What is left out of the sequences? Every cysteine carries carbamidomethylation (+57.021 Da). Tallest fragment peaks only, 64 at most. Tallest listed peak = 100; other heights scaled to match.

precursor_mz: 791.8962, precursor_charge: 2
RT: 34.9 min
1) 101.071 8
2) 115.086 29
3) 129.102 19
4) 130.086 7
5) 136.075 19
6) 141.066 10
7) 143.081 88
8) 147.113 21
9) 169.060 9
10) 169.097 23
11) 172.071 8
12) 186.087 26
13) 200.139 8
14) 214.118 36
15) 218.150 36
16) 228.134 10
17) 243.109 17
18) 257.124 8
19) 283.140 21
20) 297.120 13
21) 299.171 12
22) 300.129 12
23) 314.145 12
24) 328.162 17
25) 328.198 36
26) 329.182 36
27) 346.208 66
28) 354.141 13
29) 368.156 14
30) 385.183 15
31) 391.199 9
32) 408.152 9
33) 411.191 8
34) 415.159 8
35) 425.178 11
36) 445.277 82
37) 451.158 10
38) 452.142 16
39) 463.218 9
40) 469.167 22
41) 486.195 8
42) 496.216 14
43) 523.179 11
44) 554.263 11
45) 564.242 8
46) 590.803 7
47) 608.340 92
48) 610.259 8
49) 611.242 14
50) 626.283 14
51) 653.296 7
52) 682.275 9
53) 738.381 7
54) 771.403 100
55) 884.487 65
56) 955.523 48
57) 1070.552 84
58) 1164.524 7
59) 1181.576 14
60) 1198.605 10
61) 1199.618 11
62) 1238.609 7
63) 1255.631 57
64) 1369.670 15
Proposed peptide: AAANGQDALYYVQAK
ID confidence: secure, 99%
Modifications: none | Precursor mass error: -0.6 ppm | Intensity explained: 85% | Backbone bonds with an ion: 13 of 14 | Termini: one end was not made by the enzyme | Order not fixed by the main ion series: none
Peak identities:
771.40  y6
608.34  y5
143.08  b2
1070.55  y9
445.28  y4
346.21  y3
884.49  y7
1255.63  y11
955.52  y8
329.18  y3-NH3
214.12  b3
328.20  y3-H2O
218.15  y2
115.09  a2
186.09  int(AN)
147.11  y1
136.08  imm Y
129.10  y1-H2O
243.11  int(ANG)
328.16  b4
1369.67  y12
385.18  b5
1181.58  y10-NH3
496.22  b6-NH3
611.24  b7-NH3
368.16  b5-NH3
299.17  int(VQA)
314.15  int(AANG)
300.13  int(NGQ)
1199.62  y10 isotope
554.26  int(YYVQ)
228.13  int(VQ)
1198.61  y10
463.22  int(DALY)
391.20  int(YVQ)
682.28  b8-NH3
172.07  int(NG)
200.14  y2-H2O
101.07  imm Q
415.16  int(NGQD)
610.26  b7-H2O
257.12  int(AAN)
590.80  y10-H2O^2+
130.09  y1-NH3
1238.61  y11-NH3

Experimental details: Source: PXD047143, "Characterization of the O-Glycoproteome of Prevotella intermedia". Sample origin: Prevotella intermedia ATCC 25611 = DSM 20706. Digestion protease: trypsin. Instrument of acquisition: Orbitrap Fusion Lumos.